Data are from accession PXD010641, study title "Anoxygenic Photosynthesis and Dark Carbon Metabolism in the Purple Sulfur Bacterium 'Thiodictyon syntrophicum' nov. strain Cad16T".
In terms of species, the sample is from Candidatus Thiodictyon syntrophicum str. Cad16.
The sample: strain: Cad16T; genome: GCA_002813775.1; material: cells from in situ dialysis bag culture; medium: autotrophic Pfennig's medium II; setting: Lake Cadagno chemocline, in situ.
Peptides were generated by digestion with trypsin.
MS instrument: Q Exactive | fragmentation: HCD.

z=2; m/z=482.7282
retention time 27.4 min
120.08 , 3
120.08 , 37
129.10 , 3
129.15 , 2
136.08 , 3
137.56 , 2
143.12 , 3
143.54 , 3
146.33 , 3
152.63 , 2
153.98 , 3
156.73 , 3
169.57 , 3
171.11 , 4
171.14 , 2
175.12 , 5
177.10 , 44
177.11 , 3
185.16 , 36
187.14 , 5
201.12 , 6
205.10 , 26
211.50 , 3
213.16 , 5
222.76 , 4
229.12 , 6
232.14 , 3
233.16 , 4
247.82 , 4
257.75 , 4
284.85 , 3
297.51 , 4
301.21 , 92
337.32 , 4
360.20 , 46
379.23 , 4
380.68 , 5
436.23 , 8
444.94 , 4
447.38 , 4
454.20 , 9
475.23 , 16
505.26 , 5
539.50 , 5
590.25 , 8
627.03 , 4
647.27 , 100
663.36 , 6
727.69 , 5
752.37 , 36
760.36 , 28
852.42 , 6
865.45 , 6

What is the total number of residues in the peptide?
Peptide length = 9 residues.

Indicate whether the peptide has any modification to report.
No, nothing to report.

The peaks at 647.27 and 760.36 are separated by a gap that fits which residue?
It works out to 113.09, which fits leucine or isoleucine (L/I) (residue mass 113.08).

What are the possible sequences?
{"GFIGDDQGR": "99%"}

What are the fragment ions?
mz,ion
175.12,y1 +R
232.14,y2 +G
360.20,y3 +Q
475.23,y4 +D
590.25,y5 +D
647.27,y6 +G
760.36,y7 +I
380.68,y7++
205.10,b2 +GF
177.10,a2
143.12,int(IG-CO)
171.11,int(IG)
120.08,imm(F)

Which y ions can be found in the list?
y1, y2, y3, y4, y5, y6 and y7.

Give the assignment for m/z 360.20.
m/z 360.20 = y3; the last 3 residues (QGR), charge 1+.

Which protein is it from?
Glutamate synthase (gltD, A0A2K8U3B1), residues 356 to 364.